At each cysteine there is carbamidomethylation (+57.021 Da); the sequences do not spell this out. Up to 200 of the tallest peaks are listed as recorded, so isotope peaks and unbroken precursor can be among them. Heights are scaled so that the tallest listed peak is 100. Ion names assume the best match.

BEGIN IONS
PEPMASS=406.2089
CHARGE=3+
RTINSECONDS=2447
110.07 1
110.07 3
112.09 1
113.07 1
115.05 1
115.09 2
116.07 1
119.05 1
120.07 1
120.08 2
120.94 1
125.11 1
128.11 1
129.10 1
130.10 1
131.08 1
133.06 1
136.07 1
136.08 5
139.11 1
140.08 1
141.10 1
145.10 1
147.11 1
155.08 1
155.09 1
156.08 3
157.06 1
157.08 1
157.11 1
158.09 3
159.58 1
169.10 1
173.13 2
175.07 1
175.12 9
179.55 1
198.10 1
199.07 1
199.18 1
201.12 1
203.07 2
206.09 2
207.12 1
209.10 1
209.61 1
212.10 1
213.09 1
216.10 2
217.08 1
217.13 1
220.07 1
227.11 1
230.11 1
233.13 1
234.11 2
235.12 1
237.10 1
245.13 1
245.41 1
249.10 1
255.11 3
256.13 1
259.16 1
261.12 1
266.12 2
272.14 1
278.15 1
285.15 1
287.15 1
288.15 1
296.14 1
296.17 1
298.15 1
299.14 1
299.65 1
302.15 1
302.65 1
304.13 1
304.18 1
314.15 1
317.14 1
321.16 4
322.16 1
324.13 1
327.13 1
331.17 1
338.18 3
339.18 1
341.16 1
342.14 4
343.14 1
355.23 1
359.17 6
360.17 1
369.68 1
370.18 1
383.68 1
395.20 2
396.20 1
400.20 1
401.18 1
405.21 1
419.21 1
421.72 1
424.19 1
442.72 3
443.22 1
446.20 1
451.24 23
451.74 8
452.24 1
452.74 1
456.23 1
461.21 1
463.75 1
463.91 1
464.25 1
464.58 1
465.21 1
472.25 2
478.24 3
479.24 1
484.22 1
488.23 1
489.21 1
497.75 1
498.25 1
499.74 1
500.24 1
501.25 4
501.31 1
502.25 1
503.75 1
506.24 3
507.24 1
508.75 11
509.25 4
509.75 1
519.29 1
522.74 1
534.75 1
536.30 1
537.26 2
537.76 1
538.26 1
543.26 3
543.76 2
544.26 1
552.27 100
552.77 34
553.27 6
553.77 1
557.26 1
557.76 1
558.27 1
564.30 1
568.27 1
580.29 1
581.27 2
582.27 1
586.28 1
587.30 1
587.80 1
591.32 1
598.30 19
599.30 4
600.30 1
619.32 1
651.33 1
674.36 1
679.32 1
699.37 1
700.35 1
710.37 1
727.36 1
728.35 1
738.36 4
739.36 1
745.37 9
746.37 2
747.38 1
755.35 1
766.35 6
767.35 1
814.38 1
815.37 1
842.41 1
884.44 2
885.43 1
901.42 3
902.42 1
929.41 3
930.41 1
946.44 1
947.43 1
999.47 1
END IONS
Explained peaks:
175.12 y1 +R
338.18 y2 +Y
501.25 y3 +Y
598.30 y4 +P
299.65 y4^2
745.37 y5 +F
451.24 y6^2 +R
508.75 y7^2 +D
552.27 y8^2 +S
201.12 b2 +IS
472.25 b4 +DR
619.32 b5 +F
157.11 y1-H2O
158.09 y1-NH3
321.16 y2-NH3
484.22 y3-NH3
580.29 y4-H2O
581.27 y4-NH3
728.35 y5-NH3
884.44 y6-NH3
442.72 y6-NH3^2
999.47 y7-NH3
499.74 y7-H2O^2
500.24 y7-NH3^2
543.26 y8-H2O^2
173.13 a2
591.32 a5
400.20 parent-H2O^3
175.07 internal SD-CO
203.07 internal SD
217.13 internal FP-CO
233.13 internal PY-CO
245.13 internal FP
261.12 internal PY
272.14 internal DR
299.14 internal YY-CO
304.18 internal RF
327.13 internal YY
341.16 internal SDR-H2O
359.17 internal SDR
419.21 internal DRF
424.19 internal PYY
506.24 internal SDRF
564.30 internal RFPY
112.09 imm R-NH3
120.08 imm F
136.08 imm Y
322.16 y2-NH3+i
339.18 y2+i
360.17 internal SDR+i
451.74 y6^2+i
452.24 y6^2+2i
452.74 y6^2+3i
502.25 y3+i
507.24 internal SDRF+i
509.25 y7^2+i
509.75 y7^2+2i
543.76 y8-H2O^2+i
544.26 y8-H2O^2+2i
552.77 y8^2+i
553.27 y8^2+2i
553.77 y8^2+3i
599.30 y4+i
600.30 y4+2i
746.37 y5+i
747.38 y5+2i
885.43 y6-NH3+i
Ranked matches:
* ISDRFPYYR - very strong
Formula: C57H81N15O15
Error: +1.0 ppm
Cleavages seen: 8 of 8
Neutral mass: 1215.605 Da
Order not fixed by the main ion series: none

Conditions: In terms of species, the sample is from Homo sapiens. Fragmented using HCD.